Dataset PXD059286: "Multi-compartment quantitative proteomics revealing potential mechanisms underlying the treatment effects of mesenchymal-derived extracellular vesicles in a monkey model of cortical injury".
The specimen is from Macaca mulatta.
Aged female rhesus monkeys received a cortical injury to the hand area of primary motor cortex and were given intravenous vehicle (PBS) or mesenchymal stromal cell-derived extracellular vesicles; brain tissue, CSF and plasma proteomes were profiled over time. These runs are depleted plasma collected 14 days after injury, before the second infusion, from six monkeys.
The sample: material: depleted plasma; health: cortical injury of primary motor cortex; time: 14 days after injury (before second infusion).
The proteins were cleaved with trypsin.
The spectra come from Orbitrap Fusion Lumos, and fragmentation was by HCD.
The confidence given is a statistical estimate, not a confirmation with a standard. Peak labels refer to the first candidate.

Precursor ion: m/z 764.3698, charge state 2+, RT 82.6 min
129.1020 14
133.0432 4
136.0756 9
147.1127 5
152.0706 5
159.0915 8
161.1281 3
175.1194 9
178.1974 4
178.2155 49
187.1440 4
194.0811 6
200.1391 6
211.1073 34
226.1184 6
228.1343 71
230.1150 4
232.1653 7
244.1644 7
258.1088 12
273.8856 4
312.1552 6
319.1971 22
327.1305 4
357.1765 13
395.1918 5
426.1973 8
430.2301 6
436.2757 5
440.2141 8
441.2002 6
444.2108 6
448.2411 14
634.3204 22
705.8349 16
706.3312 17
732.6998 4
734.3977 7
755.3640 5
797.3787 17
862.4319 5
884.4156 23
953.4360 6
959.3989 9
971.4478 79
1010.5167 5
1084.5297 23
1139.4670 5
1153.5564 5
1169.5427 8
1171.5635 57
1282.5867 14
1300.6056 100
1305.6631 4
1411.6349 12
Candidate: unknown